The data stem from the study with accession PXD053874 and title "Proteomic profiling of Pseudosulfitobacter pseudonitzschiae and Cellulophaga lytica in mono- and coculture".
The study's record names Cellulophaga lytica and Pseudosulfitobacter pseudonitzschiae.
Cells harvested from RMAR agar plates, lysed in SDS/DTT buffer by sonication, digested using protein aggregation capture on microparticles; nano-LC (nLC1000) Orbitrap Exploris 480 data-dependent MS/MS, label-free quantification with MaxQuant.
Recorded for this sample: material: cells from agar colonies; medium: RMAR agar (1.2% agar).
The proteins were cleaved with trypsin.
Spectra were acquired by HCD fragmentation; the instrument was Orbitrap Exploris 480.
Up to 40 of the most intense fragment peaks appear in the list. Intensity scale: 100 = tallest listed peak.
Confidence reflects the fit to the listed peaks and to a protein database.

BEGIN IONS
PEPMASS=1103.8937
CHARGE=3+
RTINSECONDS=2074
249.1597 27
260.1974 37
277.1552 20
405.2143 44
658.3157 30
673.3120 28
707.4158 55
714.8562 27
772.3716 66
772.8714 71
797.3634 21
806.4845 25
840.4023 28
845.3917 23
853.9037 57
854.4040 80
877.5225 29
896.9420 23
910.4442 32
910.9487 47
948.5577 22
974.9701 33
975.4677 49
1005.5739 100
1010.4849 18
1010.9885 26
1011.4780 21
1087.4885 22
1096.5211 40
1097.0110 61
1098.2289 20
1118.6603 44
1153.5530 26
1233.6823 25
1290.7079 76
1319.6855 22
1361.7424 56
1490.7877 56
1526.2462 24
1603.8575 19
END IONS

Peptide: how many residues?
It contains 30 residues.

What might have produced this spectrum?
IYQMHSNKQNAIDYIEAGDIGAAVGFKDIK
Match confidence: high, 99%

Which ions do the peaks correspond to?
y10	1005.57
b14^2 M+1	854.40
y13	1290.71
b13^2 M+1	772.87
b13^2	772.37
b14^2	853.90
y15	1490.79
y14	1361.74
y6	707.42
b16^2 M+1	975.47
b15^2 M+1	910.95
b3	405.21
y11	1118.66
y2	260.20
b16^2	974.97
b15^2	910.44
b11^2	658.32
y8	877.52
b5	673.31
a2	249.16
b12^2	714.86
b17^2 M+1	1010.99
y7	806.48
y12	1233.68
b14-17^2	845.39
y9	948.56
b2	277.16
b17^2	1010.48